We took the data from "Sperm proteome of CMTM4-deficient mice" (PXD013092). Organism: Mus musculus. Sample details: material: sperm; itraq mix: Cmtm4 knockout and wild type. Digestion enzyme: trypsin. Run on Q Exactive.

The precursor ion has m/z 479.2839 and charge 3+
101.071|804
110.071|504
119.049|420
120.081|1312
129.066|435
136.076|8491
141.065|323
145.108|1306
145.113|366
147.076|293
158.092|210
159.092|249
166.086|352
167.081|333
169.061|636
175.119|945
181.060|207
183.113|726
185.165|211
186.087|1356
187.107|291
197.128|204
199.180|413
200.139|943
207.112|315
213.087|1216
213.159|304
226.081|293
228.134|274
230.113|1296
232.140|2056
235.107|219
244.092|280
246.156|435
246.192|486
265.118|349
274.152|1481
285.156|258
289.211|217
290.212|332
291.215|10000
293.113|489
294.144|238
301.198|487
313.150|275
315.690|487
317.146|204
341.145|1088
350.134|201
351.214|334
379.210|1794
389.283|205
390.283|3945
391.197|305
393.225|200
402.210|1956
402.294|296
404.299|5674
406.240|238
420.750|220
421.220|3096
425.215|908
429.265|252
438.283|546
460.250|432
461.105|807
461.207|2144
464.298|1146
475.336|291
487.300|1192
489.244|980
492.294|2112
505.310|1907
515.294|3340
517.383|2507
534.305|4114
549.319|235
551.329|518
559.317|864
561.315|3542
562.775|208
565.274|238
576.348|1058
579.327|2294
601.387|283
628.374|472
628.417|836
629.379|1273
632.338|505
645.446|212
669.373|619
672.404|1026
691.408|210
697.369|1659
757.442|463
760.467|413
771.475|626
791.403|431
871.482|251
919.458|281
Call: (itraq4)-SFLSPN(deam)QILK(itraq4)
Probability: 99%
Modifications: an iTRAQ 4-plex tag on the N-terminus, deamidation on N6 and an iTRAQ 4-plex tag on K10; Calculated monoisotopic mass: 1434.8326 Da; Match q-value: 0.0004; Neutral mass: 1434.830 Da
Fragment annotation: 291.215: y_1, 404.299: y_2, 517.383: y_3, 645.446: y_4, 760.467: y_5, 429.265: y_6++, 232.140: b_1, 379.210: b_2, 492.294: b_3, 579.327: b_4, 791.403: b_6, 919.458: b_7, 628.417: y_4-NH3, 420.750: y_6-NH3++, 561.315: b_4-H2O, 351.214: a_2, 464.298: a_3, 551.329: a_4, 341.145: int(PN(deam)Q), 101.071: immonium Q, 120.081: immonium F, 145.108: whole tag